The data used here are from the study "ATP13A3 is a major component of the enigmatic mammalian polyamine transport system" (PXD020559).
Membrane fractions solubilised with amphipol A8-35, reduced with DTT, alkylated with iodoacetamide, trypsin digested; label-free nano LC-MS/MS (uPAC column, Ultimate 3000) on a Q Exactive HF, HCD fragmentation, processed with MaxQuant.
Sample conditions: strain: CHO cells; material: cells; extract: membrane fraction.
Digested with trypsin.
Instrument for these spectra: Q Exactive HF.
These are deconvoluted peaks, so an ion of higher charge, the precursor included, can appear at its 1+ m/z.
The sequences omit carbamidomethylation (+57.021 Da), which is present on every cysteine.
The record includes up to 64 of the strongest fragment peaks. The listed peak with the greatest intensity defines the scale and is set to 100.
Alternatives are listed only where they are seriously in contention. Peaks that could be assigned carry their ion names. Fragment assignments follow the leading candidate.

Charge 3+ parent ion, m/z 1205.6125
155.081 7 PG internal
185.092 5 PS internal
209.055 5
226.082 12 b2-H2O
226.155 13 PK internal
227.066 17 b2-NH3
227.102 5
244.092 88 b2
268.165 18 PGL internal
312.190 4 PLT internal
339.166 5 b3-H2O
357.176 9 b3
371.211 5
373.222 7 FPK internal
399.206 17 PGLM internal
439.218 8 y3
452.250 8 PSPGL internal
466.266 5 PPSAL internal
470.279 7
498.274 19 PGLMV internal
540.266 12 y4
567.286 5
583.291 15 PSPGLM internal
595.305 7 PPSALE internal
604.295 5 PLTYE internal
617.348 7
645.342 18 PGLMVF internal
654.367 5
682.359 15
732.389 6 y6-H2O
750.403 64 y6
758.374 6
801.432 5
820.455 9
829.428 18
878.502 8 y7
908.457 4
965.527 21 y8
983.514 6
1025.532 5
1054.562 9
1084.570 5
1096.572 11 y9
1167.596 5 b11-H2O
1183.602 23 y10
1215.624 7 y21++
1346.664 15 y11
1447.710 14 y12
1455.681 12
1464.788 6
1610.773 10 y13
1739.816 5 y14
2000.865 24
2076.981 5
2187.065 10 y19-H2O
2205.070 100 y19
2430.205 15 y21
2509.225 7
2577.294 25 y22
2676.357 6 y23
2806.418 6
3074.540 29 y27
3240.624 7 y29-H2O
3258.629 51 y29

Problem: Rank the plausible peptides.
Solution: DQIPSPGLMVFPKPPSALEYTYSMSKPLTYEK, probability 0.99

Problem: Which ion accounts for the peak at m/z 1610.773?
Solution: The ion at m/z 1610.773 is y13, corresponding to the last 13 residues (YTYSMSKPLTYEK), charge 1+.

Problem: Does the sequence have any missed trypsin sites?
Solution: No site was missed.

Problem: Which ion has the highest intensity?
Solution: Peak at m/z 2205.070, assigned y19: the last 19 residues (PPSALEYTYSMSKPLTYEK), charge 1+.